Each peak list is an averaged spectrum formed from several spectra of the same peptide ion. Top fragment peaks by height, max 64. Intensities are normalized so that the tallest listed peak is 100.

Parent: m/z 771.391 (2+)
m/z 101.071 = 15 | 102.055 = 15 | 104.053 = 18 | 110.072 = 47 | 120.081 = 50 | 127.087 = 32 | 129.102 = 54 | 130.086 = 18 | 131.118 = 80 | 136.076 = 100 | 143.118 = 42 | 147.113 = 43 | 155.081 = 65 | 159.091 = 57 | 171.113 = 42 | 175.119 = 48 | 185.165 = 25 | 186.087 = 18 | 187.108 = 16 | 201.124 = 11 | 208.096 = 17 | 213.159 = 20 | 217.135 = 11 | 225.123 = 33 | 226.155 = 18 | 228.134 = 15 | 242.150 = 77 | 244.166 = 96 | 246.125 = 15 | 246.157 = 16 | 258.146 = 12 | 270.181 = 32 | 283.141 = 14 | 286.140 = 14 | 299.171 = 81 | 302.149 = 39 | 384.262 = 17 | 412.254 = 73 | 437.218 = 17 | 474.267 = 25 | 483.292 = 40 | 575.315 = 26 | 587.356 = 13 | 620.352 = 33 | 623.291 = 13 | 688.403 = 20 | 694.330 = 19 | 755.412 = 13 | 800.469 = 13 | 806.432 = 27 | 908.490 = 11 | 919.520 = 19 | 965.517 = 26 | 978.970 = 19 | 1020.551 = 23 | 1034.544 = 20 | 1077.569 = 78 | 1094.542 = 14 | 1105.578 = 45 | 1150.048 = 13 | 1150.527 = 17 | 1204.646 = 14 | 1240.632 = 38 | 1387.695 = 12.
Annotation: 175.12 -> y1 +R, 474.27 -> y4 +ALD, 587.36 -> y5 +I, 800.47 -> y7 +NV, 1020.55 -> y9 +GY, 1077.57 -> y10 +G, 1240.63 -> y11 +Y, 1387.70 -> y12 +F, 155.08 -> b2 +GP, 302.15 -> b3 +F, 127.09 -> a2, 120.08 -> immonium F, 136.08 -> immonium Y
Peptide candidates:
1. GPFYGGYNVIALDR (very strong, 99%)
Modified residues: none
Chemical formula: C72H104N18O20
Bond coverage: 8 of 13
Protein match: Outer membrane lipoprotein Blc (blc, P0A901)
Residues: 110-123
Protein's organism: Escherichia coli

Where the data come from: Species: Escherichia coli. The data were collected using HCD fragmentation.